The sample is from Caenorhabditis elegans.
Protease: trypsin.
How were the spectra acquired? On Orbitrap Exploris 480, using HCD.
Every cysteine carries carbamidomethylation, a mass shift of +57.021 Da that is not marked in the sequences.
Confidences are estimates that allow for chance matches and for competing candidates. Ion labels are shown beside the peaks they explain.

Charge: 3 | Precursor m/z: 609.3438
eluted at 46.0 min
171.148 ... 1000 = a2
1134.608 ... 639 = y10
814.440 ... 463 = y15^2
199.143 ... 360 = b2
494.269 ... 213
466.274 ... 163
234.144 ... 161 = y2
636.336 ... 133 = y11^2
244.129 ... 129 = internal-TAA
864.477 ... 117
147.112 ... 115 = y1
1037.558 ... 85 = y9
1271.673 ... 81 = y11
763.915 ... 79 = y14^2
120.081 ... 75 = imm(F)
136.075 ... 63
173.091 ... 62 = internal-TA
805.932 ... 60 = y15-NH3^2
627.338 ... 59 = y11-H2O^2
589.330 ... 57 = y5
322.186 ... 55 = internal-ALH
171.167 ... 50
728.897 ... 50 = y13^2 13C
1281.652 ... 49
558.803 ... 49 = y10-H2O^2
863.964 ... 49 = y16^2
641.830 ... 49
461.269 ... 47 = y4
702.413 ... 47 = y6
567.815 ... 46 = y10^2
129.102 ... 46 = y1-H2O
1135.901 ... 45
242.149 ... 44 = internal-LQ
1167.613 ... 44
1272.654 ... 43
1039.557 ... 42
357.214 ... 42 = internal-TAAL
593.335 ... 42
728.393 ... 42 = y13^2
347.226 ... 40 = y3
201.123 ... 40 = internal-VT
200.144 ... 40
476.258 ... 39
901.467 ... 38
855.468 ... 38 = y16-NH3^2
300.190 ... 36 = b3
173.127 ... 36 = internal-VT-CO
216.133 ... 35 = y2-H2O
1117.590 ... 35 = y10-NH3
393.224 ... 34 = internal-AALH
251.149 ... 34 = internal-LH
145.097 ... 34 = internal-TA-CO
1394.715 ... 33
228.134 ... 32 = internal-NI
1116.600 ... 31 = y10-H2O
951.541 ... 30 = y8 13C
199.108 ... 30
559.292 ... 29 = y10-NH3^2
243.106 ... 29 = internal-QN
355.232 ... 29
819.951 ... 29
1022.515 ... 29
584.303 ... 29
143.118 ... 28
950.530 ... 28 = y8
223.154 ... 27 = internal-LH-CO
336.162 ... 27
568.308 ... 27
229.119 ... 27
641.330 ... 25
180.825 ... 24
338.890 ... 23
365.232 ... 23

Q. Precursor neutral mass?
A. First m/z − 1.00728, then × 3: 1825.010 Da.

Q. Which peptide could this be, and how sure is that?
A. VVTAALHPSTFLQNISK, probability 99%

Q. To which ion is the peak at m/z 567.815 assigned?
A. Peak m/z 567.815 -> y10^2: the last 10 residues (PSTFLQNISK), charge 2+.

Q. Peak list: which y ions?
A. y1, y2, y3, y4, y5, y6, y8, y9, y10, y11, y13, y14, y15 and y16.

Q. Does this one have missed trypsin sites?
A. Zero.

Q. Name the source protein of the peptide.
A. UDENN FNIP1/2-type domain-containing protein (fnip-2, H2L0I8), residues 445 to 461.